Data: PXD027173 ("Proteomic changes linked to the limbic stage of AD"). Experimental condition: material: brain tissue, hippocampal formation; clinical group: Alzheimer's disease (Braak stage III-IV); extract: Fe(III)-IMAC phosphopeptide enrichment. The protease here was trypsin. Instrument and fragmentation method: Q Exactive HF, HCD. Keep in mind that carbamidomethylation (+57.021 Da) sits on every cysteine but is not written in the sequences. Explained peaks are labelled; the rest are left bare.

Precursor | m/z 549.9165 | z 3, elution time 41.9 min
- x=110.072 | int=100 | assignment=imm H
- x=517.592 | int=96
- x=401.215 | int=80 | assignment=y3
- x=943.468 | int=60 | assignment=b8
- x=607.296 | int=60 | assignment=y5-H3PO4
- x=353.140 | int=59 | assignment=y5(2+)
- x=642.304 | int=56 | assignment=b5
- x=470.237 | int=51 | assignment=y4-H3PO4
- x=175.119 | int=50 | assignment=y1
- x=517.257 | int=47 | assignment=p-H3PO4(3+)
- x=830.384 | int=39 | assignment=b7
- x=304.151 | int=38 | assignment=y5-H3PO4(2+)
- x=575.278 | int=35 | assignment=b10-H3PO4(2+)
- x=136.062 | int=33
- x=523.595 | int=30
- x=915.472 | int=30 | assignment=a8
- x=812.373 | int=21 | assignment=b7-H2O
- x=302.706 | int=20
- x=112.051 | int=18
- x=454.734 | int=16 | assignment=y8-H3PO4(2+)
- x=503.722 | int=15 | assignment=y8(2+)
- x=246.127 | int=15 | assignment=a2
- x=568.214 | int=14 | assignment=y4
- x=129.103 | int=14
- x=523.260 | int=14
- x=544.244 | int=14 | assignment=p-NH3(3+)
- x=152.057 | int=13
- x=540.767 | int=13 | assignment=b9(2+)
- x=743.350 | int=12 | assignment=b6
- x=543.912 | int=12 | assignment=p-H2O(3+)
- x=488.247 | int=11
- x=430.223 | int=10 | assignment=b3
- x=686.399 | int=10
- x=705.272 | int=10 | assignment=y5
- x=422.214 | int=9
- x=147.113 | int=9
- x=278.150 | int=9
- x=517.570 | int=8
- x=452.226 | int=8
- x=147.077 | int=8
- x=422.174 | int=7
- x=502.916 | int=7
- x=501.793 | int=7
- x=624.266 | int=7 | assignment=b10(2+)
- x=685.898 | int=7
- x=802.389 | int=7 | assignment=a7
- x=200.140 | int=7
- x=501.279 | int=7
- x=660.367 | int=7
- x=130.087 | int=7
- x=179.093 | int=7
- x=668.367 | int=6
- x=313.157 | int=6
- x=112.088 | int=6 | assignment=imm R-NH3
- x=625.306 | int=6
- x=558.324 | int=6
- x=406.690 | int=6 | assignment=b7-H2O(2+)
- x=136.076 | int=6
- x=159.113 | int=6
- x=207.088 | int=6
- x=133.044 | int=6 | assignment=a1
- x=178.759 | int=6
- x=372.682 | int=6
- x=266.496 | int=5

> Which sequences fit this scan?
CLRPDTSLHS(+79.97)PER [almost certain]